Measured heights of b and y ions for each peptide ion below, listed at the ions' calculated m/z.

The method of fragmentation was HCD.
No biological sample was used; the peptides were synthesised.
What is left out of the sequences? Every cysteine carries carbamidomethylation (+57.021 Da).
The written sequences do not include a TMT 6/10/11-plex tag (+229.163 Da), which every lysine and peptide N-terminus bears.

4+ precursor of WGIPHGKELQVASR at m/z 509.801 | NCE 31
175.119, 6 [y1] / 333.188, 6 [y3] / 410.737, 14 [b5 2+] / 412.254, 6 [b7 3+] / 432.257, 11 [y4]
439.248, 3 [b6 2+] / 451.932, 8 [y10 3+] / 455.268, 28 [b8 3+] / 473.271, 31 [b2] / 484.282, 36 [y11 3+]
492.962, 14 [b9 3+] / 535.649, 14 [b10 3+] / 560.315, 14 [y5] / 568.671, 6 [b11 3+] / 580.353, 8 [y8 2+]
586.355, 75 [b3] / 592.350, 3 [b12 3+] / 608.864, 100 [y9 2+] / 621.361, 3 [b13 3+] / 673.399, 8 [y6]
677.394, 36 [y10 2+] / 682.398, 3 [b8 2+] / 683.408, 3 [b4] / 725.920, 25 [y11 2+] / 802.442, 6 [y7]

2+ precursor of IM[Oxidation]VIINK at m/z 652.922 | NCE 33
343.254, 100 [b1] / 376.276, 34 [y1] / 490.319, 50 [y2] / 589.358, 21 [b3] / 603.403, 55 [y3]
702.442, 28 [b4] / 716.487, 48 [y4] / 815.555, 32 [y5] / 929.569, 6 [b6] / 962.591, 19 [y6]

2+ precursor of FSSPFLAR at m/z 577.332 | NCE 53
175.119, 100 [y1] / 246.156, 13 [y2] / 359.240, 4 [y3] / 377.239, 30 [b1] / 464.271, 31 [b2]
506.309, 2 [y4] / 551.303, 60 [b3] / 603.361, 5 [y5] / 648.355, 1 [b4] / 690.393, 1 [y6]
777.425, 2 [y7] / 795.424, 4 [b5]

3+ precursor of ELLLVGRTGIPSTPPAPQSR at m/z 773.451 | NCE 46
175.119, 45 [y1] / 244.135, 6 [y4 2+] / 262.151, 11 [y2] / 279.653, 1 [y5 2+] / 328.180, 5 [y6 2+]
359.213, 77 [b1] / 376.706, 10 [y7 2+] / 390.210, 3 [y3] / 427.230, 15 [y8 2+] / 472.297, 71 [b2]
487.262, 39 [y4] / 505.832, 9 [b7 2+] / 556.355, 5 [b8 2+] / 558.299, 10 [y5] / 584.866, 15 [b9 2+]
585.381, 100 [b3] / 641.408, 19 [b10 2+] / 655.352, 31 [y6] / 689.935, 3 [b11 2+] / 698.465, 68 [b4]
733.451, 8 [b12 2+] / 752.405, 52 [y7] / 783.974, 6 [b13 2+] / 797.533, 26 [b5] / 853.453, 5 [y8]
940.485, 7 [y9] / 980.571, 2 [y19 2+] / 1037.537, 28 [y10] / 1168.725, 2 [b9] / 1207.643, 3 [y12]
1308.691, 3 [y13]